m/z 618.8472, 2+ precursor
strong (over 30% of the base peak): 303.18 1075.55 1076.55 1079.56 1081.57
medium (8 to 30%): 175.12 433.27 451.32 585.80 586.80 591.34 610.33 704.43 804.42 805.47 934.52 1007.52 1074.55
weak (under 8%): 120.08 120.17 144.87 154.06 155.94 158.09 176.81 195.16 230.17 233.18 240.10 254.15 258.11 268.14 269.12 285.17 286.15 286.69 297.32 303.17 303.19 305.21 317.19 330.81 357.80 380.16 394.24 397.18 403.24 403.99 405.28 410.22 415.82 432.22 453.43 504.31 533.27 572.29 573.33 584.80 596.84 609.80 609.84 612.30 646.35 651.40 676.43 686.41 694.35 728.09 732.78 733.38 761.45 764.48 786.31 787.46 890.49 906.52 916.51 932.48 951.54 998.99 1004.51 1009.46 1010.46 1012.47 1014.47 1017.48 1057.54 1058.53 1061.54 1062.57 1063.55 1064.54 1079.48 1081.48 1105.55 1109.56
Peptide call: (tmtpro)-QASLTEQR
Estimated confidence: 0.99
Elemental formula: C45[13C]7H90N14[15N]2O18
Theoretical neutral mass: 1235.6795 Da
Precursor mass error: +0.3 ppm
Backbone bonds with an ion: 7 of 7
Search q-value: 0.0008
Peptide ends: one end was not made by the enzyme
Residues whose order the peaks leave open: none
Ion assignments: 158.09 -> y1-NH3, 175.12 -> y1, 285.17 -> y2-H2O, 286.15 -> y2-NH3, 303.18 -> y2, 305.21 -> cleaved tag, 405.28 -> a1, 432.22 -> y3, 433.27 -> b1, 504.31 -> b2, 533.27 -> y4, 573.33 -> b3-H2O, 591.34 -> b3, 609.84 -> parent-H2O++, 610.33 -> parent-NH3++, 646.35 -> y5, 676.43 -> a4, 686.41 -> b4-H2O, 704.43 -> b4, 733.38 -> y6, 787.46 -> b5-H2O, 804.42 -> y7, 805.47 -> b5, 906.52 -> a6, 916.51 -> b6-H2O, 934.52 -> b6, 1062.57 -> b7

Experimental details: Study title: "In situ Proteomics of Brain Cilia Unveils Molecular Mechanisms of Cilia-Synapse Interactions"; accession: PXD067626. Source organism: Mus musculus. Conditions of this sample: extract: streptavidin-enriched biotinylated proteins; fraction: fraction 3. The proteins underwent trypsin digestion. Fragmentation used: HCD.